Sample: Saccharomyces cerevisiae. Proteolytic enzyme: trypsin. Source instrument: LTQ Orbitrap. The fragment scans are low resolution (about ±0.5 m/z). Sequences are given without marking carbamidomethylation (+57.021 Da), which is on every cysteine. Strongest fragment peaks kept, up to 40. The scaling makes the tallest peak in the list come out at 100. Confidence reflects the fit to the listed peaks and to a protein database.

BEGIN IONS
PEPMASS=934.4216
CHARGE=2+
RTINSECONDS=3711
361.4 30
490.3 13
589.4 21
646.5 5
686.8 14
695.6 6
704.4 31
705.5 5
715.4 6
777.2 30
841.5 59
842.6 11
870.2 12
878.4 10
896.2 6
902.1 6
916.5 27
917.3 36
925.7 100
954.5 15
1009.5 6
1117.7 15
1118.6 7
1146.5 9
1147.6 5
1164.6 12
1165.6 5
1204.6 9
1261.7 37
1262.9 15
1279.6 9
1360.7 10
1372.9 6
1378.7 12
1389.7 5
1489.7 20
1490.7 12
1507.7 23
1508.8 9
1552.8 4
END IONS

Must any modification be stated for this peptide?
No.

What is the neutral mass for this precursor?
Neutral mass: 1866.829 Da; formula: (m/z − 1.00728) × 2.

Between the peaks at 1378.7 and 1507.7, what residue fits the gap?
Measured gap 129.0 versus residue mass 129.0: a match to glutamate (E).

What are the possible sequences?
EWYQGSYIHDVEWR
Estimated confidence: secure

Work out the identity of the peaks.
925.7 precursor-H2O^2, 841.5 y6, 1261.7 y10, 704.4 y5, 361.4 y2, 777.2 y12^2, 1507.7 b12, 589.4 y4, 1489.7 b12-H2O, 1117.7 y8, 1262.9 y10 13C, 954.5 y7, 490.3 y3, 1378.7 b11, 870.2 y13^2, 1490.7 b12-H2O 13C, 1164.6 b9, 842.6 y6 13C, 1360.7 b11-H2O, 1204.6 y9, 1279.6 b10, 1146.5 b9-H2O, 1508.8 b12 13C, 1118.6 y8 13C, 695.6 y11^2, 1009.5 b8-H2O, 646.5 b5-H2O, 1389.7 y11, 1165.6 b9 13C, 705.5 y5 13C, 1552.8 y12

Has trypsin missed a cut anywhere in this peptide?
None were missed.

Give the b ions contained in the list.
b9, b10, b11 and b12.